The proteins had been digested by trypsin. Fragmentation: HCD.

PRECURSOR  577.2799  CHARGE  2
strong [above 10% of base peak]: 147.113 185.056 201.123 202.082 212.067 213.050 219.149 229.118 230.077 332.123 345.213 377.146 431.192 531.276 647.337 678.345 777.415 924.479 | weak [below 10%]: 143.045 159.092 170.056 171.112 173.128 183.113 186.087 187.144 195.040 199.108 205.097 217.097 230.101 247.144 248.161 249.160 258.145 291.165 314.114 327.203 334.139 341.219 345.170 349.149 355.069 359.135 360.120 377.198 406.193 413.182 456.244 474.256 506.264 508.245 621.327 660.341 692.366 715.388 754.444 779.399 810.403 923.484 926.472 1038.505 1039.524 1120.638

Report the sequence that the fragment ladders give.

The 2+ precursor ion, m/z 577.2799, has neutral mass 1152.545 Da.

y series (read from the C-terminus; start 19.018, water plus a proton):
y1 147.113: +128.095 = K
y2 248.161: +101.048 = T
y3 345.213: +97.052 = P
y4 474.256: +129.043 = E
y5 531.276: +57.020 = G
y6 678.345: +147.069 = F
y7 777.415: +99.070 = V
y8 924.479: +147.064 = F
Taking the last y ion from MH+ leaves 229.07 = a gap that could be D + N

b ladder as read from the N-terminus, with a proton (1.007) as the base:
b2 230.077: +229.070 = a gap that could be D + N
b3 377.146: +147.069 = F

Partial sequence: [229.070]FVFGEPTK.

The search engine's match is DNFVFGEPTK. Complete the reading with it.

229.070 Da is DN, whose residues add up to 229.070.
Calculated mass 1152.545 Da; observed 1152.545 Da.

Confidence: 99%
Matched peaks:
y1 147.113
PT-CO internal 171.112
PT internal 199.108
a2 202.082
FG internal 205.097
b2-H2O 212.067
b2-NH3 213.050
FV-CO internal 219.149
b2 230.077
FV internal 247.144
y2 248.161
y3-H2O 327.203
FGE internal 334.139
y3 345.213
a3 349.149
b3-H2O 359.135
b3-NH3 360.120
b3 377.146
FGEP internal 431.192
y4-H2O 456.244
y4 474.256
y5 531.276
y6-H2O 660.341
y6 678.345
y7 777.415
y8 924.479
Likely co-fragmented peptide: IDIYAAVDSGK, 2+, precursor 576.30. Ions: b2 229.118, y3 291.165, y4 406.193, b6 647.337, y8 810.403, y9 923.484, y10 1038.505